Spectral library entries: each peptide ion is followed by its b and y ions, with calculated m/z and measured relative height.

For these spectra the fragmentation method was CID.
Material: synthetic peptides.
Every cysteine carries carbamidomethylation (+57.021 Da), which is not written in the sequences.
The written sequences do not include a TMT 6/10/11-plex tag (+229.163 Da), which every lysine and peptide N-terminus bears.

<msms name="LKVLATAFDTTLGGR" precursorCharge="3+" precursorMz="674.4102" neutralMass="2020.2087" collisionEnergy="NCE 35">
<data>
<ion mz="456.836" intensity="100" assignment="b4++"/>
<ion mz="604.341" intensity="92" assignment="y6+"/>
<ion mz="709.445" intensity="92" assignment="b9++"/>
<ion mz="542.878" intensity="68" assignment="b6++"/>
<ion mz="492.355" intensity="64" assignment="b5++"/>
<ion mz="578.397" intensity="51" assignment="b7++"/>
<ion mz="400.294" intensity="47" assignment="b3++"/>
<ion mz="866.437" intensity="39" assignment="y8+"/>
<ion mz="350.760" intensity="33" assignment="b2++"/>
<ion mz="1038.521" intensity="27" assignment="y10+"/>
<ion mz="1109.559" intensity="27" assignment="y11+"/>
<ion mz="937.474" intensity="23" assignment="y9+"/>
<ion mz="719.368" intensity="22" assignment="y7+"/>
<ion mz="651.931" intensity="19" assignment="b8++"/>
<ion mz="867.034" intensity="18" assignment="b12++"/>
<ion mz="759.968" intensity="12" assignment="b10++"/>
<ion mz="810.492" intensity="12" assignment="b11++"/>
<ion mz="839.988" intensity="12" assignment="y14++"/>
<ion mz="700.512" intensity="11" assignment="b2+"/>
<ion mz="924.056" intensity="11" assignment="b14++"/>
<ion mz="1222.643" intensity="10" assignment="y12+"/>
<ion mz="661.359" intensity="9" assignment="y13++"/>
<ion mz="343.254" intensity="7" assignment="b1+"/>
<ion mz="503.294" intensity="7" assignment="y5+"/>
<ion mz="895.545" intensity="7" assignment="b13++"/>
<ion mz="402.246" intensity="6" assignment="y4+"/>
<ion mz="289.162" intensity="4" assignment="y3+"/>
<ion mz="912.665" intensity="4" assignment="b4+"/>
<ion mz="983.702" intensity="4" assignment="b5+"/>
<ion mz="799.581" intensity="3" assignment="b3+"/>
<ion mz="1321.711" intensity="3" assignment="y13+"/>
<ion mz="1155.786" intensity="2" assignment="b7+"/>
<ion mz="1084.749" intensity="1" assignment="b6+"/>
</data>
</msms>

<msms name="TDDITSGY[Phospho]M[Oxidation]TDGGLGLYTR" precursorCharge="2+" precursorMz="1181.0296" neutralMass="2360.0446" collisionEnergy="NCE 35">
<data>
<ion mz="836.462" intensity="100" assignment="y8+"/>
<ion mz="561.272" intensity="38" assignment="b3+"/>
<ion mz="1525.597" intensity="33" assignment="b11+"/>
<ion mz="446.245" intensity="18" assignment="b2+"/>
<ion mz="1162.487" intensity="18" assignment="b8+"/>
<ion mz="775.404" intensity="11" assignment="b5+"/>
<ion mz="674.356" intensity="10" assignment="b4+"/>
<ion mz="609.336" intensity="8" assignment="y5+"/>
<ion mz="862.436" intensity="7" assignment="b6+"/>
<ion mz="951.489" intensity="7" assignment="y9+"/>
<ion mz="1800.787" intensity="7" assignment="y16+"/>
<ion mz="1687.703" intensity="6" assignment="y15+"/>
<ion mz="844.355" intensity="5" assignment="y15++"/>
<ion mz="1052.537" intensity="5" assignment="y10+"/>
<ion mz="1586.656" intensity="5" assignment="y14+"/>
<ion mz="1915.814" intensity="5" assignment="y17+"/>
<ion mz="439.230" intensity="4" assignment="y3+"/>
<ion mz="779.441" intensity="4" assignment="y7+"/>
<ion mz="919.457" intensity="4" assignment="b7+"/>
<ion mz="1499.624" intensity="4" assignment="y13+"/>
<ion mz="552.314" intensity="3" assignment="y4+"/>
<ion mz="722.420" intensity="3" assignment="y6+"/>
<ion mz="1922.829" intensity="3" assignment="b16+"/>
<ion mz="793.831" intensity="2" assignment="y14++"/>
<ion mz="1199.573" intensity="2" assignment="y11+"/>
<ion mz="1309.522" intensity="2" assignment="b9+"/>
<ion mz="1410.570" intensity="2" assignment="b10+"/>
<ion mz="1442.602" intensity="2" assignment="y12+"/>
<ion mz="1752.724" intensity="2" assignment="b14+"/>
<ion mz="721.805" intensity="1" assignment="y12++"/>
<ion mz="900.897" intensity="1" assignment="y16++"/>
<ion mz="958.411" intensity="1" assignment="y17++"/>
<ion mz="1015.924" intensity="1" assignment="y18++"/>
<ion mz="1639.640" intensity="1" assignment="b13+"/>
<ion mz="1809.745" intensity="1" assignment="b15+"/>
</data>
</msms>

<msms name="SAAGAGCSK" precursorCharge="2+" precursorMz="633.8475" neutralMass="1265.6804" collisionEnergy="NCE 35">
<data>
<ion mz="808.418" intensity="100" assignment="y6+"/>
<ion mz="680.360" intensity="82" assignment="y4+"/>
<ion mz="459.276" intensity="54" assignment="b3+"/>
<ion mz="587.335" intensity="53" assignment="b5+"/>
<ion mz="376.276" intensity="49" assignment="y1+"/>
<ion mz="879.456" intensity="47" assignment="y7+"/>
<ion mz="388.239" intensity="42" assignment="b2+"/>
<ion mz="950.493" intensity="41" assignment="y8+"/>
<ion mz="516.298" intensity="30" assignment="b4+"/>
<ion mz="317.202" intensity="29" assignment="b1+"/>
<ion mz="804.387" intensity="24" assignment="b7+"/>
<ion mz="891.419" intensity="23" assignment="b8+"/>
<ion mz="463.308" intensity="20" assignment="y2+"/>
<ion mz="751.397" intensity="16" assignment="y5+"/>
<ion mz="644.357" intensity="10" assignment="b6+"/>
<ion mz="623.338" intensity="9" assignment="y3+"/>
<ion mz="340.684" intensity="2" assignment="y4++"/>
<ion mz="404.713" intensity="2" assignment="y6++"/>
<ion mz="475.750" intensity="2" assignment="y8++"/>
<ion mz="440.231" intensity="1" assignment="y7++"/>
</data>
</msms>

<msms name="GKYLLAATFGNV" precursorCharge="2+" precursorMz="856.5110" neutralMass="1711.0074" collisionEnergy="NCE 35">
<data>
<ion mz="797.971" intensity="100" assignment="b11++"/>
<ion mz="740.950" intensity="35" assignment="b10++"/>
<ion mz="638.905" intensity="33" assignment="b8++"/>
<ion mz="588.381" intensity="21" assignment="b7++"/>
<ion mz="552.863" intensity="19" assignment="b6++"/>
<ion mz="712.439" intensity="15" assignment="b9++"/>
<ion mz="1033.681" intensity="11" assignment="b5+"/>
<ion mz="1104.718" intensity="11" assignment="b6+"/>
<ion mz="1175.755" intensity="11" assignment="b7+"/>
<ion mz="807.513" intensity="6" assignment="b3+"/>
<ion mz="920.597" intensity="6" assignment="b4+"/>
<ion mz="1276.803" intensity="6" assignment="b8+"/>
<ion mz="644.450" intensity="3" assignment="b2+"/>
<ion mz="713.419" intensity="3" assignment="y11++"/>
<ion mz="792.425" intensity="3" assignment="y8+"/>
<ion mz="537.267" intensity="2" assignment="y5+"/>
<ion mz="436.219" intensity="1" assignment="y4+"/>
</data>
</msms>

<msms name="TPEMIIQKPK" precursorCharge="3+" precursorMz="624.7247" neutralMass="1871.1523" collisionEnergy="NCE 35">
<data>
<ion mz="771.478" intensity="100" assignment="y9++"/>
<ion mz="473.328" intensity="55" assignment="y2+"/>
<ion mz="700.423" intensity="48" assignment="b8++"/>
<ion mz="331.218" intensity="20" assignment="b1+"/>
<ion mz="658.430" intensity="15" assignment="y7++"/>
<ion mz="801.438" intensity="13" assignment="b5+"/>
<ion mz="479.826" intensity="12" assignment="y4++"/>
<ion mz="536.368" intensity="10" assignment="y5++"/>
<ion mz="557.313" intensity="10" assignment="b3+"/>
<ion mz="688.354" intensity="10" assignment="b4+"/>
<ion mz="592.910" intensity="9" assignment="y6++"/>
<ion mz="376.276" intensity="8" assignment="y1+"/>
<ion mz="830.586" intensity="7" assignment="y3+"/>
<ion mz="914.522" intensity="7" assignment="b6+"/>
<ion mz="958.645" intensity="6" assignment="y4+"/>
<ion mz="1071.729" intensity="6" assignment="y5+"/>
<ion mz="1042.580" intensity="5" assignment="b7+"/>
<ion mz="415.797" intensity="4" assignment="y3++"/>
<ion mz="722.952" intensity="3" assignment="y8++"/>
<ion mz="188.642" intensity="1" assignment="y1++"/>
<ion mz="748.949" intensity="1" assignment="b9++"/>
<ion mz="1184.813" intensity="1" assignment="y6+"/>
</data>
</msms>

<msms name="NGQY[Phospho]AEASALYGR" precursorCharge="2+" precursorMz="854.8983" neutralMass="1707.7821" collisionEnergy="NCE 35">
<data>
<ion mz="737.394" intensity="100" assignment="y7+"/>
<ion mz="972.403" intensity="70" assignment="b6+"/>
<ion mz="1365.583" intensity="59" assignment="y12+"/>
<ion mz="666.357" intensity="44" assignment="y6+"/>
<ion mz="1314.593" intensity="40" assignment="b10+"/>
<ion mz="344.213" intensity="38" assignment="b1+"/>
<ion mz="1043.440" intensity="37" assignment="b7+"/>
<ion mz="508.288" intensity="33" assignment="y4+"/>
<ion mz="937.474" intensity="32" assignment="y9+"/>
<ion mz="579.325" intensity="31" assignment="y5+"/>
<ion mz="395.204" intensity="30" assignment="y3+"/>
<ion mz="772.323" intensity="27" assignment="b4+"/>
<ion mz="529.293" intensity="26" assignment="b3+"/>
<ion mz="1180.503" intensity="23" assignment="y10+"/>
<ion mz="1534.678" intensity="19" assignment="b12+"/>
<ion mz="401.235" intensity="18" assignment="b2+"/>
<ion mz="866.437" intensity="17" assignment="y8+"/>
<ion mz="1477.656" intensity="16" assignment="b11+"/>
<ion mz="1201.509" intensity="13" assignment="b9+"/>
<ion mz="843.360" intensity="9" assignment="b5+"/>
<ion mz="1130.472" intensity="8" assignment="b8+"/>
<ion mz="590.755" intensity="3" assignment="y10++"/>
<ion mz="469.241" intensity="1" assignment="y9++"/>
<ion mz="683.295" intensity="1" assignment="y12++"/>
<ion mz="1308.562" intensity="1" assignment="y11+"/>
</data>
</msms>

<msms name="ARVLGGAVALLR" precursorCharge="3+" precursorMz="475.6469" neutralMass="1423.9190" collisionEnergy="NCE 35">
<data>
<ion mz="512.827" intensity="100" assignment="b9++"/>
<ion mz="569.369" intensity="99" assignment="b10++"/>
<ion mz="625.911" intensity="27" assignment="b11++"/>
<ion mz="175.119" intensity="16" assignment="y1+"/>
<ion mz="756.473" intensity="14" assignment="y8+"/>
<ion mz="571.393" intensity="13" assignment="y5+"/>
<ion mz="229.158" intensity="8" assignment="b2++"/>
<ion mz="401.287" intensity="7" assignment="y3+"/>
<ion mz="427.774" intensity="7" assignment="b7++"/>
<ion mz="699.451" intensity="7" assignment="y7+"/>
<ion mz="1024.646" intensity="7" assignment="b9+"/>
<ion mz="363.745" intensity="4" assignment="b5++"/>
<ion mz="392.256" intensity="4" assignment="b6++"/>
<ion mz="642.430" intensity="4" assignment="y6+"/>
<ion mz="854.541" intensity="4" assignment="b7+"/>
<ion mz="1137.731" intensity="4" assignment="b10+"/>
<ion mz="869.557" intensity="3" assignment="y9+"/>
<ion mz="288.203" intensity="2" assignment="y2+"/>
<ion mz="335.234" intensity="2" assignment="b4++"/>
<ion mz="457.308" intensity="2" assignment="b2+"/>
<ion mz="472.324" intensity="2" assignment="y4+"/>
<ion mz="968.625" intensity="2" assignment="y10+"/>
<ion mz="286.200" intensity="1" assignment="y5++"/>
<ion mz="301.207" intensity="1" assignment="b1+"/>
</data>
</msms>